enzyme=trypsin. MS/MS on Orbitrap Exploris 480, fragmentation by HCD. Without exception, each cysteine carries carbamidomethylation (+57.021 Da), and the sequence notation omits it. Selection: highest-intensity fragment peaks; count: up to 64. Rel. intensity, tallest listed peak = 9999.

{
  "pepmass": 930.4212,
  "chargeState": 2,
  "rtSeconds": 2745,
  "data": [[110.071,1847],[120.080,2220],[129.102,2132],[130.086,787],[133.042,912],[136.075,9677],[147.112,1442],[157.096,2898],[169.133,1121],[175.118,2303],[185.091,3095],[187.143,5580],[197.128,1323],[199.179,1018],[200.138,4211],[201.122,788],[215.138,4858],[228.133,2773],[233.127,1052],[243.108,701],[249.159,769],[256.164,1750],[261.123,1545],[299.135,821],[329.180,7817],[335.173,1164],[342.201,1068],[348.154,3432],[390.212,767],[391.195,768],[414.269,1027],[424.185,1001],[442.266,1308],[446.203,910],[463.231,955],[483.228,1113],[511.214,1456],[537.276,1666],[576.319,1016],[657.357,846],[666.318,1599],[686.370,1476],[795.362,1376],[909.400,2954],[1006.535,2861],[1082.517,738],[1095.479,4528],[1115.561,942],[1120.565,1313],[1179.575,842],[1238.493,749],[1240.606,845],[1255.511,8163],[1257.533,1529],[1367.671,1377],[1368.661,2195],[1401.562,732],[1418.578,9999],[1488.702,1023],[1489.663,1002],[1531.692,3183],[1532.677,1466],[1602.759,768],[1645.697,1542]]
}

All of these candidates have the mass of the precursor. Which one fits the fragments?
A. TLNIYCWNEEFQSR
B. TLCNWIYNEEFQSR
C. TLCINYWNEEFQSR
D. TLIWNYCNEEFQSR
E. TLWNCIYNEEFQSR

Which one? A, TLNIYCWNEEFQSR. Series b and y, matched ions: 13 for A, 8 for B, 9 for C, 8 for D and 8 for E.

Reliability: secure
Assigned peaks: 175.118 -> y1, 390.212 -> y3, 537.276 -> y4, 666.318 -> y5, 795.362 -> y6, 909.400 -> y7, 1095.479 -> y8, 1255.511 -> y9, 1418.578 -> y10, 1645.697 -> y12, 215.138 -> b2, 329.180 -> b3, 442.266 -> b4, 446.203 -> y7-H2O^2, 1238.493 -> y9-NH3, 1401.562 -> y10-NH3, 197.128 -> b2-H2O, 187.143 -> a2, 414.269 -> a4, 200.138 -> int. LN-CO, 228.133 -> int. LN, 391.195 -> int. NIY, 120.080 -> imm. F, 133.042 -> imm. C(cam), 136.075 -> imm. Y
Further peaks fit a co-eluting peptide: SPYYINQADFVACHNPAYVIQGMK/3 at m/z 929.44, with 147.112 -> y1, 185.091 -> b2, 335.173 -> y3, 348.154 -> b3, 463.231 -> y4, 511.214 -> b4, 576.319 -> y5, 1006.535 -> y9, 1488.702 -> y13